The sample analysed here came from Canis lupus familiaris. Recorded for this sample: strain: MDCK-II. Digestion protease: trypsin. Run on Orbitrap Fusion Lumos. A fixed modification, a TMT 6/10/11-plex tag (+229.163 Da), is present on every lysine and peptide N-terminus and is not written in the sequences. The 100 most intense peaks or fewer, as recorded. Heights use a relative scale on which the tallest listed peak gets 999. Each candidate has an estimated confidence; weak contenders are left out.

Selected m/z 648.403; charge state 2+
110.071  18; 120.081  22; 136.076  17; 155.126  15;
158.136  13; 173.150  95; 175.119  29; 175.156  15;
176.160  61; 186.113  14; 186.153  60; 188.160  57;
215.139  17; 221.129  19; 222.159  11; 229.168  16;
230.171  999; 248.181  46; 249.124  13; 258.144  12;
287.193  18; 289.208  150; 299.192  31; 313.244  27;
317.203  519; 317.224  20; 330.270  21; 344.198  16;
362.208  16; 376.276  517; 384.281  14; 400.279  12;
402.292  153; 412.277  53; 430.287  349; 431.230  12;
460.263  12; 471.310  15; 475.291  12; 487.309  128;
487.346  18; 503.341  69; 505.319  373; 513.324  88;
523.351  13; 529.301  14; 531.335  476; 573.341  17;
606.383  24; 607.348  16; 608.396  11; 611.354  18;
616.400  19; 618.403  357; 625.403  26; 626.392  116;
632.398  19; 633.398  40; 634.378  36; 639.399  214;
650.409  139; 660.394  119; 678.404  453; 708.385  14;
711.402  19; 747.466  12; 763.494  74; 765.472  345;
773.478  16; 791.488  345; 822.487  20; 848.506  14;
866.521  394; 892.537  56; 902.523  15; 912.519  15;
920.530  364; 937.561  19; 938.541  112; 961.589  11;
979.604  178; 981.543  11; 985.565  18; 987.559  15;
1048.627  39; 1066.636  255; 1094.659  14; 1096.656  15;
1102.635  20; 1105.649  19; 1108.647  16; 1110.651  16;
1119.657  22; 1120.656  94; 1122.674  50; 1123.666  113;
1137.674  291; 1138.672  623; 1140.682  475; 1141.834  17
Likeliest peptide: SLTFLEK
Match confidence: 99%
PTMs: only the fixed ones
Formula: C55[13C]8H104N10[15N]2O16
Theoretical neutral mass: 1294.7902 Da
Intensity explained: 68%
Bond coverage: 6 of 6
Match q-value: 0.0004
Species: Canis lupus
Observed mass: 1294.791 Da
Identified fragments: 376.276 is y1, 505.319 is y2, 618.403 is y3, 765.472 is y4, 866.521 is y5, 979.604 is y6, 317.203 is b1, 430.287 is b2, 531.335 is b3, 678.404 is b4, 791.488 is b5, 920.530 is b6, 487.309 is y2-H2O, 747.466 is y4-H2O, 848.506 is y5-H2O, 961.589 is y6-H2O, 412.277 is b2-H2O, 513.324 is b3-H2O, 660.394 is b4-H2O, 773.478 is b5-H2O, 902.523 is b6-H2O, 289.208 is a1, 402.292 is a2, 503.341 is a3, 650.409 is a4, 763.494 is a5, 892.537 is a6, 639.399 is precursor-H2O 2+, 215.139 is LT internal, 221.129 is TF-CO internal, 249.124 is TF internal, 344.198 is LTF-H2O internal, 362.208 is LTF internal, 475.291 is LTFL internal, 120.081 is Imm-F, 230.171 is whole tag